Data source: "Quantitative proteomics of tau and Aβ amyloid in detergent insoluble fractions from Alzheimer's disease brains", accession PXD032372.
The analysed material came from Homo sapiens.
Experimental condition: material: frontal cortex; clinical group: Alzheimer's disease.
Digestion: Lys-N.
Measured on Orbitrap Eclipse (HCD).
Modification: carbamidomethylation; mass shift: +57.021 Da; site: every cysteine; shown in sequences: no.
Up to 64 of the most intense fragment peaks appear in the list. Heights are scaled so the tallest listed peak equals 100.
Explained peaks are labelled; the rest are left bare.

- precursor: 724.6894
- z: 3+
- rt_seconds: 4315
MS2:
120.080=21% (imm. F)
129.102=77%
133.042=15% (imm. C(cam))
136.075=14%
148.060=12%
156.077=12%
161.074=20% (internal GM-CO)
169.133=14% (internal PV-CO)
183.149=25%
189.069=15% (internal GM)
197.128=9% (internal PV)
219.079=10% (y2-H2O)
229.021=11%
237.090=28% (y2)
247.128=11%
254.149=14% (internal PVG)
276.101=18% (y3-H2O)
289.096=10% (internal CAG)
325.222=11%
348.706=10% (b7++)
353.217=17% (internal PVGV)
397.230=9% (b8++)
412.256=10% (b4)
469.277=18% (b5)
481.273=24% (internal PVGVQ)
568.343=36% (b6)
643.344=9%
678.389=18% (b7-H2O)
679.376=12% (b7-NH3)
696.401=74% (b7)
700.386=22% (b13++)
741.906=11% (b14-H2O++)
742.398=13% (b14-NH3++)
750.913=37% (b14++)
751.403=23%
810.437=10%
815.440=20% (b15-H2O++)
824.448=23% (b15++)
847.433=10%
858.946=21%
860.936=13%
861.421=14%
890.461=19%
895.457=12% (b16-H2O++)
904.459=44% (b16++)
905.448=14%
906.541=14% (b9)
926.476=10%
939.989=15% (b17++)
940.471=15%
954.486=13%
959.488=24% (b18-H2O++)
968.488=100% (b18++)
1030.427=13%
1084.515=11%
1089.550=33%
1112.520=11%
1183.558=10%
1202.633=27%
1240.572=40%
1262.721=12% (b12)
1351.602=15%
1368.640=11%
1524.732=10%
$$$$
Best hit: KSPVGVQPILNEHTFCAGMS
P(correct): 99%
Modified residues: only the fixed ones
Formula: C94H150N26O29S2
Precursor error: -1.8 ppm
Bond coverage: 13 of 19
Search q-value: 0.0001
Taxon: Homo sapiens
Residues the ladder does not order: K1-V4, L10-E12, M19-S20